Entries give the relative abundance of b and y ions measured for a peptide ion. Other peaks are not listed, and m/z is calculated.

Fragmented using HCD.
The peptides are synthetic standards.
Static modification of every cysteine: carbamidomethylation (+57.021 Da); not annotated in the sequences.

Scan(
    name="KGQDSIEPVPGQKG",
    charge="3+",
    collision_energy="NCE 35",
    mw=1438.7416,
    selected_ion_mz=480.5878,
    masses=np.array([186.124, 195.111, 204.134, 243.637, 258.624, 293.171, 314.182, 315.166, 332.193, 341.698, 379.688, 389.214, 406.219, 428.214, 429.209, 477.748, 486.267, 516.241, 585.336, 629.325, 682.388, 758.368, 811.431, 855.421, 954.489]),
    heights=np.array([0.7, 1.1, 11.5, 57.6, 1.8, 0.3, 8.6, 6.5, 3.4, 3.0, 5.1, 12.7, 0.1, 3.6, 5.6, 0.3, 100.0, 13.9, 1.9, 16.7, 8.4, 43.6, 0.6, 1.1, 2.5]),
    assignment=["b2", "y4++", "y2", "y5++", "b5++", "y6++", "b3", "b6++", "y3", "y7++", "b7++", "y4", "y8++", "b8++", "b4", "b9++", "y5", "b5", "y6", "b6", "y7", "b7", "y8", "b8", "b9"]
)

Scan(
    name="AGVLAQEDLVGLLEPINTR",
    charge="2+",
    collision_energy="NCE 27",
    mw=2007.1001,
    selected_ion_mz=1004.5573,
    masses=np.array([175.119, 228.134, 276.167, 341.218, 390.210, 412.255, 540.314, 600.346, 669.357, 729.389, 784.384, 842.473, 890.994, 897.468, 955.557, 996.536, 1012.579, 1053.557, 1111.647, 1166.642, 1224.731, 1279.726, 1339.758, 1468.801, 1596.859, 1667.896]),
    heights=np.array([6.1, 8.7, 6.6, 8.8, 8.6, 12.4, 11.2, 65.1, 5.8, 37.0, 15.2, 34.2, 6.2, 17.6, 10.5, 22.5, 100.0, 10.4, 30.2, 9.3, 8.1, 7.5, 20.4, 22.5, 14.0, 6.2]),
    assignment=["y1", "b3", "y2", "b4", "y3", "b5", "b6", "y5", "b7", "y6", "b8", "y7", "y16++", "b9", "y8", "b10", "y9", "b11", "y10", "b12", "y11", "b13", "y12", "y13", "y14", "y15"]
)

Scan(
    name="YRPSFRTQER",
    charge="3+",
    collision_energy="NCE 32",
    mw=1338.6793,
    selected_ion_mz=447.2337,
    masses=np.array([175.119, 267.138, 320.172, 345.188, 404.217, 418.722, 432.220, 454.741, 462.238, 504.257, 510.765, 518.770, 533.268, 583.291, 651.325]),
    heights=np.array([22.4, 1.4, 15.9, 1.6, 6.8, 3.2, 7.8, 2.1, 7.7, 6.2, 100.0, 5.4, 16.2, 14.6, 3.0]),
    assignment=["y1", "y4++", "b2", "y5++", "b6++", "y6++", "y3", "b7++", "y7++", "b4", "y8++", "b8++", "y4", "b9++", "b5"]
)

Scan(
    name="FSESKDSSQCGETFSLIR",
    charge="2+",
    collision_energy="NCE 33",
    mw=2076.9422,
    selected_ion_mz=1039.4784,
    masses=np.array([175.119, 235.108, 635.388, 694.304, 736.435, 814.391, 857.907, 865.478, 922.499, 965.944, 1082.530, 1210.589, 1297.620, 1384.653, 1499.679]),
    heights=np.array([56.2, 19.9, 17.5, 27.2, 27.6, 15.9, 32.3, 16.4, 37.7, 18.9, 59.8, 55.9, 52.8, 85.2, 100.0]),
    assignment=["y1", "b2", "y5", "b6", "y6", "y14++", "y15++", "y7", "y8", "y17++", "y9", "y10", "y11", "y12", "y13"]
)

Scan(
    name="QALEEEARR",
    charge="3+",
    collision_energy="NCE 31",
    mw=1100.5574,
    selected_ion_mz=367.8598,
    masses=np.array([175.119, 201.632, 266.154, 330.675, 395.196, 402.257, 451.738, 464.230, 487.257]),
    heights=np.array([24.3, 36.0, 17.7, 43.7, 100.0, 4.8, 80.4, 4.7, 28.2]),
    assignment=["y1", "y3++", "y4++", "y5++", "y6++", "y3", "y7++", "b8++", "y8++"]
)

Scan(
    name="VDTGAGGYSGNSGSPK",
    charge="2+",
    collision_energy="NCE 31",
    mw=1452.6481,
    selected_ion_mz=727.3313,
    masses=np.array([147.113, 215.103, 244.166, 316.150, 331.198, 373.172, 388.219, 444.209, 475.251, 501.230, 505.731, 541.249, 558.252, 569.760, 589.294, 620.284, 646.315, 721.315, 733.348, 896.411, 953.432, 1010.454, 1081.491, 1138.512, 1239.560, 1354.587]),
    heights=np.array([2.2, 27.7, 24.7, 7.1, 6.4, 4.5, 3.5, 12.7, 7.3, 4.1, 2.6, 4.5, 3.1, 5.7, 4.1, 21.8, 19.4, 2.4, 46.6, 23.6, 36.6, 100.0, 25.3, 28.2, 10.4, 5.1]),
    assignment=["y1", "b2", "y2", "b3", "y3", "b4", "y4", "b5", "y5", "b6", "y11++", "y12++", "b7", "y13++", "y6", "y14++", "y7", "b8", "y8", "y9", "y10", "y11", "y12", "y13", "y14", "y15"]
)

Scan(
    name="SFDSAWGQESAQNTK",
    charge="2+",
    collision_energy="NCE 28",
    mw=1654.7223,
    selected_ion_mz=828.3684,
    masses=np.array([147.113, 235.108, 248.160, 350.135, 362.203, 437.167, 490.262, 508.204, 561.299, 574.770, 648.331, 694.283, 777.374, 905.432, 962.454, 1148.533, 1219.570, 1306.602, 1421.629]),
    heights=np.array([9.7, 17.4, 8.0, 19.4, 12.7, 8.8, 6.8, 12.1, 14.9, 8.6, 22.0, 15.7, 28.0, 14.6, 100.0, 62.2, 13.6, 9.6, 9.6]),
    assignment=["y1", "b2", "y2", "b3", "y3", "b4", "y4", "b5", "y5", "y10++", "y6", "b6", "y7", "y8", "y9", "y10", "y11", "y12", "y13"]
)

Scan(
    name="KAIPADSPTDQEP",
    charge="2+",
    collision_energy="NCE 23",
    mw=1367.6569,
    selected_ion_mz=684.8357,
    masses=np.array([116.071, 200.139, 245.113, 313.223, 410.276, 481.313, 498.753, 562.783, 596.340, 627.304, 683.372, 686.299, 773.331, 881.473, 996.500, 1056.448, 1124.558, 1253.601]),
    heights=np.array([77.4, 3.0, 8.1, 70.2, 1.9, 3.8, 3.4, 18.7, 13.7, 100.0, 13.4, 7.8, 5.9, 10.0, 14.9, 30.6, 21.4, 55.0]),
    assignment=["y1", "b2", "y2", "b3", "b4", "b5", "b10++", "b11++", "b6", "b12++", "b7", "y6", "y7", "b9", "b10", "y10", "b11", "b12"]
)

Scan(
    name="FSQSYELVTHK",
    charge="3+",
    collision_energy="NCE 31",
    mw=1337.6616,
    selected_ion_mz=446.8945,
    masses=np.array([147.113, 235.108, 242.648, 284.172, 299.190, 363.166, 385.219, 450.198, 484.288, 488.759, 552.788, 596.304, 597.372, 613.262, 726.414, 889.478, 976.510]),
    heights=np.array([100.0, 20.0, 5.8, 37.5, 4.7, 3.9, 61.5, 12.9, 50.4, 11.0, 4.5, 11.0, 41.9, 25.2, 19.2, 13.5, 25.6]),
    assignment=["y1", "b2", "y4++", "y2", "y5++", "b3", "y3", "b4", "y4", "y8++", "y9++", "y10++", "y5", "b5", "y6", "y7", "y8"]
)

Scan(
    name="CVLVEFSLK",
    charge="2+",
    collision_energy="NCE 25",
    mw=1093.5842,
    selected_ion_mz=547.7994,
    masses=np.array([147.113, 260.106, 260.197, 347.229, 373.190, 418.250, 472.259, 494.297, 623.340, 722.408, 835.492, 934.561]),
    heights=np.array([8.5, 49.3, 2.4, 3.0, 17.6, 0.8, 3.7, 4.3, 22.3, 34.5, 100.0, 4.6]),
    assignment=["y1", "b2", "y2", "y3", "b3", "y7++", "b4", "y4", "y5", "y6", "y7", "y8"]
)

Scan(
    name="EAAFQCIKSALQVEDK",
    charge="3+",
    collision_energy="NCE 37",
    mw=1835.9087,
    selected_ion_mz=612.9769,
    masses=np.array([147.113, 201.087, 262.140, 272.124, 391.182, 490.251, 509.282, 565.824, 618.309, 645.840, 709.869, 731.393, 783.403, 802.430, 818.922, 854.440, 889.463, 1017.557, 1130.642, 1290.672]),
    heights=np.array([37.6, 27.0, 100.0, 7.4, 45.9, 54.5, 13.3, 3.2, 32.2, 27.9, 9.2, 34.1, 20.5, 28.4, 9.6, 3.1, 85.6, 56.9, 18.2, 12.0]),
    assignment=["y1", "b2", "y2", "b3", "y3", "y4", "y9++", "y10++", "y5", "y11++", "y12++", "y6", "y13++", "y7", "y14++", "y15++", "y8", "y9", "y10", "y11"]
)

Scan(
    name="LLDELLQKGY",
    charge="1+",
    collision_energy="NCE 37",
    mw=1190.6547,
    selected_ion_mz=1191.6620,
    masses=np.array([227.175, 342.202, 367.198, 471.245, 584.329]),
    heights=np.array([42.7, 57.7, 38.5, 100.0, 21.3]),
    assignment=["b2", "b3", "y3", "b4", "b5"]
)

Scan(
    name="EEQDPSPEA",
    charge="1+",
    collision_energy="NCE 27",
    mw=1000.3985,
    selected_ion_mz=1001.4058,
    masses=np.array([219.098, 259.092, 316.150, 387.151, 403.182, 500.235, 502.178, 599.231, 615.262, 686.263, 743.321, 783.316, 912.358]),
    heights=np.array([1.2, 2.6, 93.4, 5.1, 10.0, 100.0, 17.0, 5.3, 20.3, 33.3, 8.8, 1.5, 11.9]),
    assignment=["y2", "b2", "y3", "b3", "y4", "y5", "b4", "b5", "y6", "b6", "y7", "b7", "b8"]
)

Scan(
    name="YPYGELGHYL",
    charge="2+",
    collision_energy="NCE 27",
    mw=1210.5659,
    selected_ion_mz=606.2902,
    masses=np.array([132.102, 261.123, 295.165, 424.187, 432.224, 459.211, 476.232, 481.208, 489.246, 524.759, 540.743, 602.330, 610.251, 723.335, 731.372, 780.356, 788.394, 917.415, 951.457, 1048.510]),
    heights=np.array([6.2, 28.3, 19.7, 6.2, 4.6, 40.0, 8.0, 2.2, 8.4, 100.0, 21.2, 9.6, 3.3, 2.9, 5.9, 6.5, 35.6, 34.8, 52.8, 18.9]),
    assignment=["y1", "b2", "y2", "b3", "y3", "b8++", "y8++", "b4", "y4", "y9++", "b9++", "y5", "b5", "b6", "y6", "b7", "y7", "b8", "y8", "y9"]
)